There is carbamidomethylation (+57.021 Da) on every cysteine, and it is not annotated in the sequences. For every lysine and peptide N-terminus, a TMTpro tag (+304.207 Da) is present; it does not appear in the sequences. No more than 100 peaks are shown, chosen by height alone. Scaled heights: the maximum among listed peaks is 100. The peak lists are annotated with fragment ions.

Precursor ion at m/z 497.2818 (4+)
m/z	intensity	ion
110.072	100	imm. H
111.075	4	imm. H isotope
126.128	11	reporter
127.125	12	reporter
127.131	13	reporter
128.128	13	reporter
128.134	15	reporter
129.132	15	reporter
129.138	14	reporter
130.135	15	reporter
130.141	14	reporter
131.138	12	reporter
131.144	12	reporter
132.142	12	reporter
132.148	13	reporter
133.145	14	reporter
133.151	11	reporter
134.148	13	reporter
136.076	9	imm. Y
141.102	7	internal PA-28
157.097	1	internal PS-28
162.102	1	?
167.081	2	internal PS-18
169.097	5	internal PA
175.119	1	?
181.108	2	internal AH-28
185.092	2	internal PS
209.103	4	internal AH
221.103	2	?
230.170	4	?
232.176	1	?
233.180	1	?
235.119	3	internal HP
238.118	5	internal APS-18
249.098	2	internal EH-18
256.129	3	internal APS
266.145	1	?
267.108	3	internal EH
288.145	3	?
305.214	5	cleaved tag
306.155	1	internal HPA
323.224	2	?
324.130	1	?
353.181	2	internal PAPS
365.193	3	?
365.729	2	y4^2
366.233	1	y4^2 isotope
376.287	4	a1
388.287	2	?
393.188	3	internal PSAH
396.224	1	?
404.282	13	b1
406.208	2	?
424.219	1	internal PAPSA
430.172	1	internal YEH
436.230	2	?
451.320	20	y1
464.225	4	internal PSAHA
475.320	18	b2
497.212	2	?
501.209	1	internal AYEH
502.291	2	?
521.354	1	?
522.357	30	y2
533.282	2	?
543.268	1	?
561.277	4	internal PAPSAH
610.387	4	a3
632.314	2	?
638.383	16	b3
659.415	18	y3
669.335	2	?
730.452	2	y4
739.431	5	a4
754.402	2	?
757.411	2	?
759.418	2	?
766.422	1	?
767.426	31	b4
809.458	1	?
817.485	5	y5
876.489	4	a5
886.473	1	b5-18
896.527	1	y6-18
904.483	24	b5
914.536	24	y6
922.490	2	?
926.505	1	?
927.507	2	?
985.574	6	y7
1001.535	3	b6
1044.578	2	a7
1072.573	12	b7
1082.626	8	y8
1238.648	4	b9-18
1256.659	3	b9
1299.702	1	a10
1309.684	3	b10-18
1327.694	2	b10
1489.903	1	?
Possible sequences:
1. VAYEHPAPSAHAK	confident
Mods: only the fixed ones; Molecular formula: C78[13C]14H142N20[15N]4O24; Theoretical neutral mass: 1985.0980 Da; Mass error: +0.1 ppm; Intensity explained: 93%; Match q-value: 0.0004; Taxon: Python bivittatus; Order not fixed by the main ion series: none

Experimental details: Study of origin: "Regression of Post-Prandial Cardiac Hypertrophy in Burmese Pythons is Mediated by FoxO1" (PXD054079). organism=Python bivittatus. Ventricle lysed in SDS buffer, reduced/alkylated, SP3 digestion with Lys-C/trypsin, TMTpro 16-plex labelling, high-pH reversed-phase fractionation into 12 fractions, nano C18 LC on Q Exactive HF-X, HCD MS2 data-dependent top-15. The sample: material: heart ventricle tissue; mixed: pooled feeding timepoints (TMT multiplex). Digested with trypsin. MS/MS acquired on Q Exactive HF-X. Processing: isotope clusters collapsed and converted to charge 1; other peaks left as measured.